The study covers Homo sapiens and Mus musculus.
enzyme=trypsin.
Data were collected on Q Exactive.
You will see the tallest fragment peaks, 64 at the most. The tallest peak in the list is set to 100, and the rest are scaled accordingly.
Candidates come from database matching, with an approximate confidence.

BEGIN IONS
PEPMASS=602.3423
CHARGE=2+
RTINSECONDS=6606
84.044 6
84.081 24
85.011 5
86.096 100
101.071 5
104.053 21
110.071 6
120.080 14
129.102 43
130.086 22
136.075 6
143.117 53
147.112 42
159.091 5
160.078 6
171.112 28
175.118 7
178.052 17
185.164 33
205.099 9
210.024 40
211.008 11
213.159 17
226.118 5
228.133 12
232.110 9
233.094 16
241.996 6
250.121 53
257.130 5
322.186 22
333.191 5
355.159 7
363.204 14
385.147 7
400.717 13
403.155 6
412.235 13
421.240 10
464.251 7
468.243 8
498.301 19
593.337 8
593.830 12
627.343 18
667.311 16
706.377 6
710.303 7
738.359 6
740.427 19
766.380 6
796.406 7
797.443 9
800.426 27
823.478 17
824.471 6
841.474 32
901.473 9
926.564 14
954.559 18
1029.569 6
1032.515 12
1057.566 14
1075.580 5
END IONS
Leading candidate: RILDELTLCK
ID confidence: 99%
Mods: none | Molecular formula: C52H94N14O16S | Matched intensity: 51% | Neutral mass: 1202.670 Da | Order not shown by the fragments: R1-D4
Marked peaks: 147.112 [y1], 250.121 [y2], 363.204 [y3], 464.251 [y4], 706.377 [y6], 498.301 [b4], 627.343 [b5], 740.427 [b6], 841.474 [b7], 421.240 [b7++], 954.559 [b8], 1057.566 [b9], 129.102 [y1-H2O], 130.086 [y1-NH3], 232.110 [y2-H2O], 233.094 [y2-NH3], 1029.569 [y9-H2O], 412.235 [b7-H2O++], 926.564 [a8], 593.337 [prec-H2O++], 593.830 [prec-NH3++], 84.044 [imm E-H2O], 84.081 [imm K-NH3], 86.096 [imm L/I]